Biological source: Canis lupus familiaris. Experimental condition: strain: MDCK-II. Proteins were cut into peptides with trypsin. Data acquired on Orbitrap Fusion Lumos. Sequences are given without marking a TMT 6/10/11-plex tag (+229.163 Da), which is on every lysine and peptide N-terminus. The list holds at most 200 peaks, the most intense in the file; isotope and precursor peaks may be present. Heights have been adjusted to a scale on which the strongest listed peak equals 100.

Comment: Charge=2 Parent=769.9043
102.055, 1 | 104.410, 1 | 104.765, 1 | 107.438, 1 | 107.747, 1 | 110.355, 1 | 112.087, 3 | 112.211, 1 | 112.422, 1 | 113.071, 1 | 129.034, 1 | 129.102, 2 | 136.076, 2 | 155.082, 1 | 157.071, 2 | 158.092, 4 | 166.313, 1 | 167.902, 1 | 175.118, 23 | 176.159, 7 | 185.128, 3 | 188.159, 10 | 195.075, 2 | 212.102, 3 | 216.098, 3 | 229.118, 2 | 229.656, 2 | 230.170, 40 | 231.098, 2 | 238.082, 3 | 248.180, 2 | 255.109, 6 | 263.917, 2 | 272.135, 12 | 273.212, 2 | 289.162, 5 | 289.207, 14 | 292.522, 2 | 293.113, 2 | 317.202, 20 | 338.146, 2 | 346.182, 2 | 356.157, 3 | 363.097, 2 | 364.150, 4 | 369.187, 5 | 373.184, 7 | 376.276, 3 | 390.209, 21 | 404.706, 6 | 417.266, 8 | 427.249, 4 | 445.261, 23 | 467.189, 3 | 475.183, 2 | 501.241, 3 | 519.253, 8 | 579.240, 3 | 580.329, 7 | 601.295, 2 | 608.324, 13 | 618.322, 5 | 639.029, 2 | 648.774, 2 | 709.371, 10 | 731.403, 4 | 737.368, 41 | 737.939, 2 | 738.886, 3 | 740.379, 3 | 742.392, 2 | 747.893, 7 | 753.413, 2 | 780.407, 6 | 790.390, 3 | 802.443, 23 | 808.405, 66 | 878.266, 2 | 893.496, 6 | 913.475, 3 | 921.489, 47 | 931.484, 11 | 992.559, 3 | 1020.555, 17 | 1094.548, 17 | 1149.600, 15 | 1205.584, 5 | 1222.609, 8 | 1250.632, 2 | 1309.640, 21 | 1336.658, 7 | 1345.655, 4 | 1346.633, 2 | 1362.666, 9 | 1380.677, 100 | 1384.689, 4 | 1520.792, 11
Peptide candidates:
* SQYEALVETNR (99%)
Molecular formula: C63[13C]4H108N17[15N]O23 | Calculated monoisotopic mass: 1537.7939 Da | Mass error: +0.1 ppm | Intensity explained: 66% | Order taken from the database: none
Annotation:
* 175.118 = y1
* 289.162 = y2
* 390.209 = y3
* 519.253 = y4
* 618.322 = y5
* 731.403 = y6
* 802.443 = y7
* 931.484 = y8
* 1094.548 = y9
* 1222.609 = y10
* 317.202 = b1
* 445.261 = b2
* 608.324 = b3
* 737.368 = b4
* 808.405 = b5
* 921.489 = b6
* 1020.555 = b7
* 1149.600 = b8
* 158.092 = y1-NH3
* 272.135 = y2-NH3
* 373.184 = y3-NH3
* 501.241 = y4-H2O
* 601.295 = y5-NH3
* 913.475 = y8-H2O
* 1205.584 = y10-NH3
* 427.249 = b2-H2O
* 790.390 = b5-H2O
* 289.207 = a1
* 417.266 = a2
* 580.329 = a3
* 709.371 = a4
* 780.407 = a5
* 893.496 = a6
* 992.559 = a7
* 185.128 = int AL
* 216.098 = int TN
* 229.118 = int VE
* 231.098 = int ET
* 293.113 = int YE
* 364.150 = int YEA
* 102.055 = imm. E
* 112.087 = imm. R-NH3
* 136.076 = imm. Y
* 230.170 = intact tag